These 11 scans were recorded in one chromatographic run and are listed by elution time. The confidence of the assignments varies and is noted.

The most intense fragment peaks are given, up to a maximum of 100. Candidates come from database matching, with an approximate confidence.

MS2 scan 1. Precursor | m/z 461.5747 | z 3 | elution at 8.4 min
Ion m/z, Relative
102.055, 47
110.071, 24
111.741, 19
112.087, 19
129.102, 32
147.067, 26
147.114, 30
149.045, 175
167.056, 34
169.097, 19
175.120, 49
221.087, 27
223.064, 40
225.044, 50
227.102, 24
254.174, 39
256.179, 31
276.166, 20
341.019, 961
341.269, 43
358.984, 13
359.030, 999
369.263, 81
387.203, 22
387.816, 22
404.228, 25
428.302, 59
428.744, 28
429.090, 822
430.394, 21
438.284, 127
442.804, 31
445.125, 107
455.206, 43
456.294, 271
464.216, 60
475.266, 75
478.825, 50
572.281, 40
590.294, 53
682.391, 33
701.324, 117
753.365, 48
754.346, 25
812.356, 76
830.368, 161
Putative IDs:
  RVISPEE[-18.0106]DAQTR [moderate, 70%]
  RVISPEED[-18.0106]AQTR [very weak, 20%]
Neutral mass: 1381.702 Da
Assignments for the leading candidate:
b4: 456.294
y7: 830.368
b4-H2O: 438.284
y6: 701.324
b3: 369.263
y7-H2O: 812.356
y4: 475.266
y8(2+): 464.216
a4: 428.302
y5: 590.294
y1: 175.120
E immonium: 102.055
a3: 341.269
y8-H2O(2+): 455.206
y5-H2O: 572.281
b6: 682.391
b2: 256.179
y3: 404.228
y3-NH3: 387.203
y2: 276.166
R-NH3 immonium: 112.087

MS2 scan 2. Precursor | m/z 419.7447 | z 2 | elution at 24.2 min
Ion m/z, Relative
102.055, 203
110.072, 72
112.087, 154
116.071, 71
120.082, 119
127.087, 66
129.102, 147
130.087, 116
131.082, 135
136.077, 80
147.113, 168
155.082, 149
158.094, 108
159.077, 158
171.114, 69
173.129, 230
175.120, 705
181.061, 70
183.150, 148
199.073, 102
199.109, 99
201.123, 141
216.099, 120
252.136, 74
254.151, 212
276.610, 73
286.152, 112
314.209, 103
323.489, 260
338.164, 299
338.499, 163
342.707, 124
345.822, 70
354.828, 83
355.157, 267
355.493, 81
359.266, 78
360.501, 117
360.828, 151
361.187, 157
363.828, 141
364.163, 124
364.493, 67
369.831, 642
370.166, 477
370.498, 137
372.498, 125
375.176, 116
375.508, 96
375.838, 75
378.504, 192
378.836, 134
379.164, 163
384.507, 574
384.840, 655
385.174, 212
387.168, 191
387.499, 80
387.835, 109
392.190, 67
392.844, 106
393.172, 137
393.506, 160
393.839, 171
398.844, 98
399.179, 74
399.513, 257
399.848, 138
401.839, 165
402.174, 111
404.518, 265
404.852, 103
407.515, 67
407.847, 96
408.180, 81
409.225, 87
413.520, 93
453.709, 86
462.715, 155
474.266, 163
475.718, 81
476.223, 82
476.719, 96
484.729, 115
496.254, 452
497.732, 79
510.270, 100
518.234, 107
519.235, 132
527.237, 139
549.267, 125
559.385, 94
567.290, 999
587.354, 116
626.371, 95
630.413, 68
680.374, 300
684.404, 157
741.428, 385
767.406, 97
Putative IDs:
  PGPLLGER [strong, 90%]
Chemical formula: C37H63N11O11 | Cleavages seen: 6 of 7 | Neutral mass: 837.475 Da
Assignments:
y1: 175.120
y7: 741.428
E immonium: 102.055
y4: 474.266
y6: 684.404
y3: 361.187
R-NH3 immonium: 112.087
b2: 155.082
y6(2+): 342.707
y5: 587.354
y2-H2O: 286.152
y1-NH3: 158.094
b3: 252.136
a2: 127.087

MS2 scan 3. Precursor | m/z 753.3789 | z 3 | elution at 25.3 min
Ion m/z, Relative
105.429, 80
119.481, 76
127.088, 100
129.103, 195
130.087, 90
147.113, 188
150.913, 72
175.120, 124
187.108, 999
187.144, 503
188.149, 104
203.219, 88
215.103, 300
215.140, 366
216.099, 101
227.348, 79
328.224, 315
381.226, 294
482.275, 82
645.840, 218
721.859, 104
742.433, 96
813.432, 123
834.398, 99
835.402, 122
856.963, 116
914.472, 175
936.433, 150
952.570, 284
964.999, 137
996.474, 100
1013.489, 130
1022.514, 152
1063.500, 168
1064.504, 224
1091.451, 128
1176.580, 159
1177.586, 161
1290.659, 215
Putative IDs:
  DVNTDSSGEGQSKPIFITPHK selected as M+1 [strong, 95%]
Chemical formula: C97H153N27O35 | Cleavages seen: 10 of 20 | Neutral mass: 2257.115 Da (M+1 peak)
Assignments:
a2: 187.108
int(IT-CO): 187.144
int(IT): 215.140
b2: 215.103
y3: 381.226
y8: 952.570
y1-H2O: 129.103
y1: 147.113
y17(2+): 914.472
y18(2+): 964.999
y19-NH3(2+): 1013.489
y15(2+): 813.432
y16(2+): 856.963
int(IT-CO) isotope: 188.149
int(NT): 216.099
y6: 742.433
y1-NH3: 130.087
y4: 482.275

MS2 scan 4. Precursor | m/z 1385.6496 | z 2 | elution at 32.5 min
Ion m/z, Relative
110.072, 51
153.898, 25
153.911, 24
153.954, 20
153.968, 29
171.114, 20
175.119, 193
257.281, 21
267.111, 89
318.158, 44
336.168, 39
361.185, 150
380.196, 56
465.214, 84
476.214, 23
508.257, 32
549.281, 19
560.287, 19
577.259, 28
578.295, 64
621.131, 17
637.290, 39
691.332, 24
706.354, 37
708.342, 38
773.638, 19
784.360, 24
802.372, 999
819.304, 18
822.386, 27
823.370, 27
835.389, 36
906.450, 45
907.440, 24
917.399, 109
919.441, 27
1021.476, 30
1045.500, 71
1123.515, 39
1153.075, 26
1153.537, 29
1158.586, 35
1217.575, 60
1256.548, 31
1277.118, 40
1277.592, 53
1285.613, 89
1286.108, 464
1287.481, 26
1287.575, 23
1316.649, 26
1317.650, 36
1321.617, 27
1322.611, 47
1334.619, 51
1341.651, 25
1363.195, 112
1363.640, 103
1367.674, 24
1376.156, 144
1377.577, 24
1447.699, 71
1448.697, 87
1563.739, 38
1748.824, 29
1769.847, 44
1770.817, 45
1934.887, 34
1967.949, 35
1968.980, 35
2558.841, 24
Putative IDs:
  TPHEIQEAN[+0.9840]SVDMSALKDPQTDADR selected as M+1 [strong, 85%]
Chemical formula: C113H181N33O46S | Cleavages seen: 19 of 24 | Neutral mass: 2769.285 Da (M+1 peak)
Assignments:
y7: 802.372
y23(2+): 1286.108
y1: 175.119
y3: 361.185
parent-H2O(2+): 1376.156
y8: 917.399
int(HE): 267.111
y13 isotope: 1448.697
b4: 465.214
y13: 1447.699
y9: 1045.500
b5: 578.295
y22(2+): 1217.575
int(HEI): 380.196
y23-NH3(2+): 1277.592
H immonium: 110.072
y24(2+): 1334.619
b12: 1322.611
b8: 906.450
b3-H2O: 318.158
b3: 336.168
b6: 706.354
y12 isotope: 1317.650
b7: 835.389
y10: 1158.586
b18: 1967.949
y18: 1934.887
int(HEIQ): 508.257
b9: 1021.476
y16: 1748.824
y5: 577.259
y15-H2O(2+): 822.386
y12: 1316.649
y7-H2O: 784.360
y4: 476.214
a2: 171.114
b5-H2O: 560.287

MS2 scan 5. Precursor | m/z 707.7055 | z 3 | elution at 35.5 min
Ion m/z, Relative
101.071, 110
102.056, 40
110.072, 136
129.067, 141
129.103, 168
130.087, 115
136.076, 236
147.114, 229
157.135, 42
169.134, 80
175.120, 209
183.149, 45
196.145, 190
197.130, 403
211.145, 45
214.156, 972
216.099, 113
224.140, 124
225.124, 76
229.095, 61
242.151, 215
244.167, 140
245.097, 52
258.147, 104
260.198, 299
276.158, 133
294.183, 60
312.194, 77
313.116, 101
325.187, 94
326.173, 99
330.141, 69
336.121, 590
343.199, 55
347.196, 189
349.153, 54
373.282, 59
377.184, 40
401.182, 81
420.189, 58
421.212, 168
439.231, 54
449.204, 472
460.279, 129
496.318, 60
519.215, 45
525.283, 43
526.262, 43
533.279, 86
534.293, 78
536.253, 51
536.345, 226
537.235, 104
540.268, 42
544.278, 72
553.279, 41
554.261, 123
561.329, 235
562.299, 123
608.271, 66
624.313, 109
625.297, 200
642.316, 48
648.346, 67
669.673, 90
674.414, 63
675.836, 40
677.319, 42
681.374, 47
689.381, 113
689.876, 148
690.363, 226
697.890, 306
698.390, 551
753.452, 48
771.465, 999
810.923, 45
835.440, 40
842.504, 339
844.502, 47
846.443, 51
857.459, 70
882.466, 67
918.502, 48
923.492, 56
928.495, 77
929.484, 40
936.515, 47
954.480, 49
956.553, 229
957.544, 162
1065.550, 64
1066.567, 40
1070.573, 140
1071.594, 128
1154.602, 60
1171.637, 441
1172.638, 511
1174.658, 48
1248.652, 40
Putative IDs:
  IPM[+15.9949]AAASIGQVHAAELPSGQR selected as M+1 [moderate, 65%]
Neutral mass: 2120.095 Da (M+1 peak)
Assignments:
y1: 175.120
H immonium: 110.072
Q immonium: 101.071
y20(3+): 669.673
y10(2+): 533.279
y9: 928.495
y5: 544.278
y8: 857.459
y10: 1065.550
b3-CH4SO: 294.183
y17(2+): 846.443
b2: 211.145
y16(2+): 810.923
a2: 183.149
b6-H2O: 553.279
E immonium: 102.056

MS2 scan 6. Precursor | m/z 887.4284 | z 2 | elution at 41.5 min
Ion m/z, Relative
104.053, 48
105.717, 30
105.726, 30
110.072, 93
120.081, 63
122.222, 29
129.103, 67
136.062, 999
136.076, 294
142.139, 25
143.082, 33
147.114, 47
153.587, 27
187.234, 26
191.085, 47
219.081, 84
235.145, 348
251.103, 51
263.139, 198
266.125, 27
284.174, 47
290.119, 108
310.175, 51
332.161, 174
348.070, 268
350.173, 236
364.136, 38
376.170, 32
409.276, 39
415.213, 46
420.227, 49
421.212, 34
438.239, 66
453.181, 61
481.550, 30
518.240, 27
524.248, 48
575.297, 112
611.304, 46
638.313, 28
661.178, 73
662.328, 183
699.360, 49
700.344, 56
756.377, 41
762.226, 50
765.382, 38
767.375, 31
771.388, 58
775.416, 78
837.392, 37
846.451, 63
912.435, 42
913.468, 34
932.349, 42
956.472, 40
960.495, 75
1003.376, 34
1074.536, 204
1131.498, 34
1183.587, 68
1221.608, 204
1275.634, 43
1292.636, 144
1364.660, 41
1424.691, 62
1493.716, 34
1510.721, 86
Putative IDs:
  VYSMAFNNALSHQYK selected as M+1 [very strong, 99%]
Chemical formula: C80H117N21O23S | Cleavages seen: 14 of 14 | Neutral mass: 1772.842 Da (M+1 peak)
Assignments:
a2: 235.145
Y immonium: 136.076
b3: 350.173
y9: 1074.536
y10: 1221.608
b2: 263.139
y5: 662.328
b3-H2O: 332.161
y11: 1292.636
y4: 575.297
int(SMA): 290.119
H immonium: 110.072
y13: 1510.721
int(SM): 219.081
y6: 775.416
y8: 960.495
y1-H2O: 129.103
y3: 438.239
F immonium: 120.081
y7: 846.451
int(YSMA): 453.181
y2: 310.175
int(YS): 251.103
y3-H2O: 420.227
M immonium: 104.053
int(SM-CO): 191.085
y1: 147.114
y10(2+): 611.304
y7-NH3(2+): 415.213
y11-NH3: 1275.634
y14(2+): 837.392
y3-NH3: 421.212
y11-NH3(2+): 638.313
int(HQ): 266.125

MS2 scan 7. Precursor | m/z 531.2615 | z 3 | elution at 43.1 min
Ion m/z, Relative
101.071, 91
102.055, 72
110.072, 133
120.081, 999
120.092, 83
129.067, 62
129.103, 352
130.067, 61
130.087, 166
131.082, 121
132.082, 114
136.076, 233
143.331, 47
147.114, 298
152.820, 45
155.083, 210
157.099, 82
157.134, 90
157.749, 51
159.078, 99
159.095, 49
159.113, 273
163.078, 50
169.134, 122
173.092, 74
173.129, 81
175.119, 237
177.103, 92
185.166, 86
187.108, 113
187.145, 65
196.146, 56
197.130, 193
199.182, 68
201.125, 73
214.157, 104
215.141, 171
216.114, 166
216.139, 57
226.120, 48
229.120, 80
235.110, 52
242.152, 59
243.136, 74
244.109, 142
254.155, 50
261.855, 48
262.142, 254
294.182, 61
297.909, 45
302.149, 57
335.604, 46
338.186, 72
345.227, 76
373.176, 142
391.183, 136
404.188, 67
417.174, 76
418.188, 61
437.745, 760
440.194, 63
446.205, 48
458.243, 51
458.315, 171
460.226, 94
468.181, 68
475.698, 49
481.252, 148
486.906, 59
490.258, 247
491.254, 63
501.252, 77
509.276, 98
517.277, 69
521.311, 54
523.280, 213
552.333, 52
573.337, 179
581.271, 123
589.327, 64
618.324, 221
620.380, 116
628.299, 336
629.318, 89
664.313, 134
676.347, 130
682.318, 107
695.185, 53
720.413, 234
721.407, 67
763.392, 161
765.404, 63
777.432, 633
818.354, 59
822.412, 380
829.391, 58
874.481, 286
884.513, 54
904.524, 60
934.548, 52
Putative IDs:
  N[+0.9840]NTHLTFSSVVEDK [weak, 60%]
  NN[+0.9840]THLTFSSVVEDK [weak, 40%]
Neutral mass: 1590.763 Da
Assignments for the leading candidate:
F immonium: 120.081
y1-H2O: 129.103
y1: 147.114
y2: 262.142
y4: 490.258
y1-NH3: 130.087
y7: 763.392
y3-H2O: 373.176
y3: 391.183
b6-H2O: 664.313
H immonium: 110.072
y6: 676.347
b5: 581.271
b6: 682.318
E immonium: 102.055
b4: 468.181
y5: 589.327
a4: 440.194
b7: 829.391

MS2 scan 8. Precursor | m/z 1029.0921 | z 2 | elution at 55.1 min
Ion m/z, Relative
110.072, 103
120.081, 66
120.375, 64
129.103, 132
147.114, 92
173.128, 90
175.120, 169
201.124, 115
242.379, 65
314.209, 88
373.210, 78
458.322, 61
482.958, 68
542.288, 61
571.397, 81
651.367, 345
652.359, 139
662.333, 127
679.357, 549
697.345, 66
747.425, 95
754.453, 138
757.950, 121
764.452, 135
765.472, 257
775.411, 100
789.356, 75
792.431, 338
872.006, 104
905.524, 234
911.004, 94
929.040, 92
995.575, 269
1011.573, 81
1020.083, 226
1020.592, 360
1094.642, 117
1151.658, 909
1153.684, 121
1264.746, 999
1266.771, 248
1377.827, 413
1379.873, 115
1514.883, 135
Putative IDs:
  SLINNHIIGVTEGHLAVLR selected as M+1 [very strong, 99%]
Chemical formula: C91H154N28O26 | Cleavages seen: 11 of 18 | Neutral mass: 2056.170 Da (M+1 peak)
Assignments:
y12: 1264.746
y11: 1151.658
b6: 679.357
y13: 1377.827
parent-NH3(2+) isotope: 1020.592
b7: 792.431
y9: 995.575
y7: 765.472
b8: 905.524
parent-NH3(2+): 1020.083
y1: 175.120
y14: 1514.883
b6-NH3: 662.333
y14(2+): 757.950
y10: 1094.642
b2: 201.124
H immonium: 110.072
b7-NH3: 775.411
a2: 173.128
b3: 314.209
y5: 571.397
b5: 542.288

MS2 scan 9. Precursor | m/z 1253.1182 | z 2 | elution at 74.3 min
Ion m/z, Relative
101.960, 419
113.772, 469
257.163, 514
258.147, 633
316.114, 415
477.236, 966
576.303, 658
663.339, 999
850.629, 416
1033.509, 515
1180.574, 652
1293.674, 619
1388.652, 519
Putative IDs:
  YFGLDKDADSVLFEQLSVSDQK selected as M+1 [strong, 90%]
Chemical formula: C112H170N26O39 | Cleavages seen: 6 of 21 | Neutral mass: 2504.222 Da (M+1 peak)
Assignments:
y6: 663.339
y4: 477.236
y5: 576.303
y10: 1180.574
y2-NH3: 258.147
y11: 1293.674
y9: 1033.509
y2-H2O: 257.163

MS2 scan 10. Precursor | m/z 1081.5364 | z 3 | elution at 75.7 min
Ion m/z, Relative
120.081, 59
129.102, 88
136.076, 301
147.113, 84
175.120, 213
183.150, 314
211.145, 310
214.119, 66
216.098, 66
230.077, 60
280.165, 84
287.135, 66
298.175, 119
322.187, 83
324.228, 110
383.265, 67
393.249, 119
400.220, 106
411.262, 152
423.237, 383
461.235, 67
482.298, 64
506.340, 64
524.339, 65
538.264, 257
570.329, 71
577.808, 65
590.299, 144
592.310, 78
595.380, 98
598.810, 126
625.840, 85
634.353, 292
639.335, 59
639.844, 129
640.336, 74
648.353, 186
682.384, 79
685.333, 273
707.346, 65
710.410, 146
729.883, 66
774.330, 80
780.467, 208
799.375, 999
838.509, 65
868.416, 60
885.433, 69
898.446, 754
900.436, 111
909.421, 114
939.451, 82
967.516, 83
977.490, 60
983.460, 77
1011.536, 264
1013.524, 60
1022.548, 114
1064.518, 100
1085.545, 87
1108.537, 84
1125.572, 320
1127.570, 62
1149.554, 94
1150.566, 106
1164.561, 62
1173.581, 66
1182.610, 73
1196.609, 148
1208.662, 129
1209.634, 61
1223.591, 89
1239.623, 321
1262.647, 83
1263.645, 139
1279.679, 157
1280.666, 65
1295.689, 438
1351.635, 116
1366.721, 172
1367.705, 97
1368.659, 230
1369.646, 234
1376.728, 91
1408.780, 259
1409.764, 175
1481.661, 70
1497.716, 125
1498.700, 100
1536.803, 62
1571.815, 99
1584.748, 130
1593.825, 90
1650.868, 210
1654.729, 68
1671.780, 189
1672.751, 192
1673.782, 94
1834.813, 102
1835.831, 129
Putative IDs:
  LPLSLADKENN[+0.9840]VIYSSEENNLVNFDTFR [weak, 60%]
  LPLSLADKEN[+0.9840]NVIYSSEENNLVNFDTFR [very weak, 35%]
Neutral mass: 3241.587 Da
Assignments for the leading candidate:
y6: 799.375
y7: 898.446
b12: 1295.689
y3: 423.237
y10: 1239.623
y9: 1125.572
a2: 183.150
b2: 211.145
Y immonium: 136.076
y5: 685.333
y8: 1011.536
b13: 1408.780
y4: 538.264
y11: 1368.659
y1: 175.120
y14: 1671.780
b12(2+): 648.353
b4: 411.262
b11: 1196.609
b7: 710.410
b11-NH3(2+): 590.299
y13: 1584.748
b12-NH3(2+): 639.844
y15 isotope: 1835.831
b11(2+): 598.810
y12: 1497.716
int(PLS): 298.175
b4-H2O: 393.249
y11-NH3: 1351.635
b3: 324.228
y15: 1834.813
b14: 1571.815
b6: 595.380
int(PLS-H2O): 280.165
y9-NH3: 1108.537
y2: 322.187
y14-NH3: 1654.729
a4: 383.265
int(VN): 214.119
b5: 524.339
b8: 838.509
int(PLSLA): 482.298
b5-H2O: 506.340
b21-NH3(2+): 1164.561
int(NN[+0.9840]): 230.077
b12-H2O(2+): 639.335
F immonium: 120.081

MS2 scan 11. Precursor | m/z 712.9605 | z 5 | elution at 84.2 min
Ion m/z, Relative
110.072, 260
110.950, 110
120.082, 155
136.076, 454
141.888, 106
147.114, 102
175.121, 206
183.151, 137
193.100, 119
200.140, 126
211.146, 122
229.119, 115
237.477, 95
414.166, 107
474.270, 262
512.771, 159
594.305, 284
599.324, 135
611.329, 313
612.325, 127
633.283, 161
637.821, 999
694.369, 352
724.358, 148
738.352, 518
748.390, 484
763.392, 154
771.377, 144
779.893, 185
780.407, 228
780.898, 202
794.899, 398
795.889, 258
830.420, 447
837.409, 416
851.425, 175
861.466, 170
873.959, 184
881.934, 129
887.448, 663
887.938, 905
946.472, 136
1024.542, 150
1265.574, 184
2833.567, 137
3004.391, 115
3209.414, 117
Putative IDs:
  N[+0.9840]GTHTLM[+15.9949]ELNHPIIANLDGNISYYIHHALDR selected as M+1 [moderate, 80%]
  NGTHTLM[+15.9949]ELN[+0.9840]HPIIANLDGNISYYIHHALDR selected as M+1 [very weak, 10%]
Neutral mass: 3559.766 Da (M+1 peak)
Assignments for the leading candidate:
y10(2+): 637.821
b16(2+): 887.448
b13(2+): 738.352
y6: 748.390
Y immonium: 136.076
b15(2+): 830.420
y14(2+): 837.409
b14(2+): 794.899
y11(2+): 694.369
y5: 611.329
y9(2+): 594.305
y4: 474.270
H immonium: 110.072
y1: 175.121
y13(2+): 779.893
b11: 1265.574
y7: 861.466
b11(2+): 633.283
y8(2+): 512.771
y8: 1024.542
y13-NH3(2+): 771.377
int(PI-CO): 183.151
int(PI): 211.146
int(LD): 229.119
int(SYY): 414.166

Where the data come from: The specimen is from Saccharomyces cerevisiae. Peptides were generated by digestion with trypsin. Fragmentation | HCD.